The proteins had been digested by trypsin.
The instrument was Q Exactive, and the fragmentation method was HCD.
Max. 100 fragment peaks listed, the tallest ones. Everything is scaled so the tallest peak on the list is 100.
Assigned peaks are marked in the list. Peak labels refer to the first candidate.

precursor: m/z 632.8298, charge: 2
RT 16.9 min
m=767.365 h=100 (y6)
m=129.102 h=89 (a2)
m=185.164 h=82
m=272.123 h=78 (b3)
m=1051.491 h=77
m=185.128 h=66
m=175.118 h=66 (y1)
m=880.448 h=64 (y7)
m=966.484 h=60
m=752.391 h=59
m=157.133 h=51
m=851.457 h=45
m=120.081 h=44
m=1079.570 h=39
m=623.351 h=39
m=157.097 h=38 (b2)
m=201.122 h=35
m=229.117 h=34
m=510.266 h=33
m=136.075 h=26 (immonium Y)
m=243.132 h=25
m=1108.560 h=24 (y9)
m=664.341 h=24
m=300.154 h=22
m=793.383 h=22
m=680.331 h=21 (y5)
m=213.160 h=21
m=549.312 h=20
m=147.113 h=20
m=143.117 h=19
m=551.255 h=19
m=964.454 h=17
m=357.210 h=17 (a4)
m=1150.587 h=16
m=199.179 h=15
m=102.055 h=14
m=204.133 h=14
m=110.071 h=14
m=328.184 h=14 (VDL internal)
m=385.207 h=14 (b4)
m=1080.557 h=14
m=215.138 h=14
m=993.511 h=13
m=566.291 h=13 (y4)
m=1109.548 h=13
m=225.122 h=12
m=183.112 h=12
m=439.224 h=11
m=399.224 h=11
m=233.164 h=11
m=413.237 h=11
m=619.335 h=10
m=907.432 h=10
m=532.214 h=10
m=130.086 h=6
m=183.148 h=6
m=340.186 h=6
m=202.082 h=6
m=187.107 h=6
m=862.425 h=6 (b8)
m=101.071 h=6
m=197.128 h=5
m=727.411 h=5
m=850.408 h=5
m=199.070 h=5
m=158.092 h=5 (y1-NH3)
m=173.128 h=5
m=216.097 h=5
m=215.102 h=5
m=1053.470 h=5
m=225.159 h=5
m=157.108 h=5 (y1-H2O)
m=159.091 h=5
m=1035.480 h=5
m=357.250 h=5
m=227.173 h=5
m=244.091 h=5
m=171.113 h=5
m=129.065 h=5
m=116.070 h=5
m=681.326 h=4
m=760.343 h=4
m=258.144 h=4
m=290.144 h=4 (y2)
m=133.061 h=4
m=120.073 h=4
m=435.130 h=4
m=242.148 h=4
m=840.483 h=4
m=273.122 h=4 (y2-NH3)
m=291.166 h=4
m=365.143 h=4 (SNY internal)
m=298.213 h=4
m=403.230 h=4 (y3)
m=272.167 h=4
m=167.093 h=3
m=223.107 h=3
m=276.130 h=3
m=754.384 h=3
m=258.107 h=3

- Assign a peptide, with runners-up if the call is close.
  GVDLLSNYIDR (prob. 0.99)

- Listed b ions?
  b2, b3, b4 and b8.

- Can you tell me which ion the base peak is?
  The peak at m/z 767.365 comes from y6, that is, the last 6 residues (SNYIDR), charge 1+.